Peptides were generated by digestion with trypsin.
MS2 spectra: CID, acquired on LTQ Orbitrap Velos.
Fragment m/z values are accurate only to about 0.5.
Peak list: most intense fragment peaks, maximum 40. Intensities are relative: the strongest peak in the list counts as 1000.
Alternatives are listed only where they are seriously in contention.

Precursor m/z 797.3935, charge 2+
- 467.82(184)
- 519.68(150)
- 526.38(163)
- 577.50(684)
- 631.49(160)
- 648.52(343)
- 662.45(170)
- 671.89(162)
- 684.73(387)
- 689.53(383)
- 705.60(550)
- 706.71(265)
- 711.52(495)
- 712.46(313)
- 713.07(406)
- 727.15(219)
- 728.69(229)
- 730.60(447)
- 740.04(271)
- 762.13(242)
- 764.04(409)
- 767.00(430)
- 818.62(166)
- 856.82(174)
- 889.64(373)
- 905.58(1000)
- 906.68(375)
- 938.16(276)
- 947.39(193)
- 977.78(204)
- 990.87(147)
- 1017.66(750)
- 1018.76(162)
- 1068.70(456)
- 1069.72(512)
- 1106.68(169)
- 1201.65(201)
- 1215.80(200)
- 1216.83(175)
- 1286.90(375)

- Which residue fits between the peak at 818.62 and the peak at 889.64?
  The match is alanine (A): gap 71.02, residue mass 71.04.

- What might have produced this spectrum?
  VAHAFYEAGAPAYAR
Posterior probability: 99%
Other candidates: nothing close

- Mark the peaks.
  526.38,b5
577.50,y5
631.49,y6-17
648.52,y6
689.53,b6
705.60,y7
706.71,y7 iso1
818.62,b7
889.64,b8
905.58,y9
906.68,y9 iso1
1017.66,b10
1018.76,b10 iso1
1068.70,y10
1215.80,y11
1216.83,y11 iso1
1286.90,y12

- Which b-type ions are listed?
  b5, b6, b7, b8 and b10.

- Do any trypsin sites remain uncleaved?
  No site was missed.

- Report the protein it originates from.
  serine O-acetyltransferase (FQA18_17640, A0A6C0UYX3), residues 142 to 156 (other genes whose proteins hold it: 1).

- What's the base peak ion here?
  The peak at m/z 905.58 belongs to y9, i.e. the last 9 residues (EAGAPAYAR), charge 1+.